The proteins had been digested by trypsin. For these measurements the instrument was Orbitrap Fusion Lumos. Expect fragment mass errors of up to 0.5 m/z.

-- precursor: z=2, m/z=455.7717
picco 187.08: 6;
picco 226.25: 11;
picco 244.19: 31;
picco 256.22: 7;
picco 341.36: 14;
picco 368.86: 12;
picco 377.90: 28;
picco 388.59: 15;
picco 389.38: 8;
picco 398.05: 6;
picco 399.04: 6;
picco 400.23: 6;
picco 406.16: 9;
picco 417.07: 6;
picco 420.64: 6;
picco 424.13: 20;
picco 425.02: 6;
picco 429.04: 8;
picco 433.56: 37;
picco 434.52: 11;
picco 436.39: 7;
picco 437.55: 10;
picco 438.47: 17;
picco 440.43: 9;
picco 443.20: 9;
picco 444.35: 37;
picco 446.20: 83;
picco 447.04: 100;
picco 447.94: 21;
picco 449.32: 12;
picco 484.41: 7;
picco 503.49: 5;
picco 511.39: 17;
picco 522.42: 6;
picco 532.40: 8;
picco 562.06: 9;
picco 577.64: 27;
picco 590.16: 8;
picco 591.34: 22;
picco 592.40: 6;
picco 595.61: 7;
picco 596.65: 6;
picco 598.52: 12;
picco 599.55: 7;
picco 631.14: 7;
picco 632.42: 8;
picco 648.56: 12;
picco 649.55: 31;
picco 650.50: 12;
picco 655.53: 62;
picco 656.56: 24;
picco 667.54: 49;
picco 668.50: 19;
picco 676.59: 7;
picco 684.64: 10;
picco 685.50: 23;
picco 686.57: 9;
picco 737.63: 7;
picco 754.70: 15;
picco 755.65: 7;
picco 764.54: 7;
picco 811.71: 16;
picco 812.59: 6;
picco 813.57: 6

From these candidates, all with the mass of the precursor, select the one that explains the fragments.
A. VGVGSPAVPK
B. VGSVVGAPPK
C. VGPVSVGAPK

VGVGSPAVPK, candidate A.

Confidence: secure, 99%
Assigned peaks: 226.25 = y2-H2O+, 244.19 = y2+, 256.22 = b3+, 377.90 = y8++, 447.04 = precursor-H2O++, 511.39 = y5+, 598.52 = y6+, 649.55 = b8-H2O+, 650.50 = b8-H2O+ isotope, 655.53 = y7+, 656.56 = y7+ isotope, 667.54 = b8+, 668.50 = b8+ isotope, 737.63 = y8-NH3+, 754.70 = y8+, 755.65 = y8+ isotope, 764.54 = b9+, 811.71 = y9+, 812.59 = y9+ isotope